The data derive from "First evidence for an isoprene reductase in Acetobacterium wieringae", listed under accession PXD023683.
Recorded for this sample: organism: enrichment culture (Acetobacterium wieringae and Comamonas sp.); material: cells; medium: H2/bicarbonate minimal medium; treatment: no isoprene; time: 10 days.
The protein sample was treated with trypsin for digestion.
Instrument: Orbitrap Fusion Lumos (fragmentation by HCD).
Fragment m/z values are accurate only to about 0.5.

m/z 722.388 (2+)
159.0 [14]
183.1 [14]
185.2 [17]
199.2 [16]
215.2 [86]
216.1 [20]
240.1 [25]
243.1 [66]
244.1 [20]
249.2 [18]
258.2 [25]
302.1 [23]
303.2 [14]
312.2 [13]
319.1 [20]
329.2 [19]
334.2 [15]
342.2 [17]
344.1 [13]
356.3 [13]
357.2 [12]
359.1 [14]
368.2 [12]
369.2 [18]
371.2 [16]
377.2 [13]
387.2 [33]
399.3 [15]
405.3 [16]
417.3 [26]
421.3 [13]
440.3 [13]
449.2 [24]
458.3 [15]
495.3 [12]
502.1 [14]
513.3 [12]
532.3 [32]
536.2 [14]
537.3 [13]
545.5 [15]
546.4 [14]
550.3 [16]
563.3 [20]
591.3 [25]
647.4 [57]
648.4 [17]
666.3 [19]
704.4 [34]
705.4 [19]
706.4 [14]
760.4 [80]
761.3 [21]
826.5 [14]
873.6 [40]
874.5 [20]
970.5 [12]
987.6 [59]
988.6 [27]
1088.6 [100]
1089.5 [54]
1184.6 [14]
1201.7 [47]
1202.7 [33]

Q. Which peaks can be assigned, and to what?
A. [(215.2, "a2"), (243.1, "b2"), (303.2, "y3"), (356.3, "b3"), (399.3, "y4-H2O"), (417.3, "y4"), (532.3, "y5"), (647.4, "y6"), (648.4, "y6 isotope"), (760.4, "y7"), (761.3, "y7 isotope"), (873.6, "y8"), (874.5, "y8 isotope"), (987.6, "y9"), (988.6, "y9 isotope"), (1088.6, "y10"), (1089.5, "y10 isotope"), (1201.7, "y11"), (1202.7, "y11 isotope")]

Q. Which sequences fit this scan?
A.
1. EIITNLLDDNGVK, 0.99